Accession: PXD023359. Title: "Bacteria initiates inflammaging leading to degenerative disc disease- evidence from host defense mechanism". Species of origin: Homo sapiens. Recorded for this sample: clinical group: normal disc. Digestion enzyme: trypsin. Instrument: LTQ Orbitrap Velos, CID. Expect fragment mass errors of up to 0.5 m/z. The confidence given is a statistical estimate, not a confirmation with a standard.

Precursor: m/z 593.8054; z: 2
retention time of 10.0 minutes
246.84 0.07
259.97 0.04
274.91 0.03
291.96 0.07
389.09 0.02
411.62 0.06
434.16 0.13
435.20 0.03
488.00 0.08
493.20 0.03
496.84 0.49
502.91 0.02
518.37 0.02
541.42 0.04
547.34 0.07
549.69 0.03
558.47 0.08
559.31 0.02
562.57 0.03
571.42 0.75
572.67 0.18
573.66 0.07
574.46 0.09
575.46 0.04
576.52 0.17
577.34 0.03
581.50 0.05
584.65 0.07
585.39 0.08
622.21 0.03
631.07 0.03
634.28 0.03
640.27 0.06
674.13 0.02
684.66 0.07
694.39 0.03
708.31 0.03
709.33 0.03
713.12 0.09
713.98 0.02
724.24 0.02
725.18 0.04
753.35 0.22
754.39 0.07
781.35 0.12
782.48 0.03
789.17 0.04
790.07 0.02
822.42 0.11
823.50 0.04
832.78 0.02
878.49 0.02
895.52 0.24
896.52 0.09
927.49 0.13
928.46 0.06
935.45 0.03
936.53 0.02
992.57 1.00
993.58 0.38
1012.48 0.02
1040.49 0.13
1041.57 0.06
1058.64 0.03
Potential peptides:
1) [Carbamidomethyl]-HPNSFIC[Propionamide]LK | 60%
2) H[Carbamidomethyl]PNSFIC[Propionamide]LK | 30%
Protein match: Mimecan (OGN, P20774)
Residues: 282-290
Protein's organism: Homo sapiens
Peak assignments under the best match:
m/z 389.09: b3-NH3
m/z 434.16: y3
m/z 435.20: y3+i
m/z 493.20: b4
m/z 496.84: y8^2
m/z 547.34: y4
m/z 622.21: b5-H2O
m/z 640.27: b5
m/z 694.39: y5
m/z 753.35: b6
m/z 754.39: b6+i
m/z 781.35: y6
m/z 782.48: y6+i
m/z 878.49: y7-NH3
m/z 895.52: y7
m/z 896.52: y7+i
m/z 927.49: b7
m/z 928.46: b7+i
m/z 992.57: y8
m/z 993.58: y8+i
m/z 1040.49: b8
m/z 1041.57: b8+i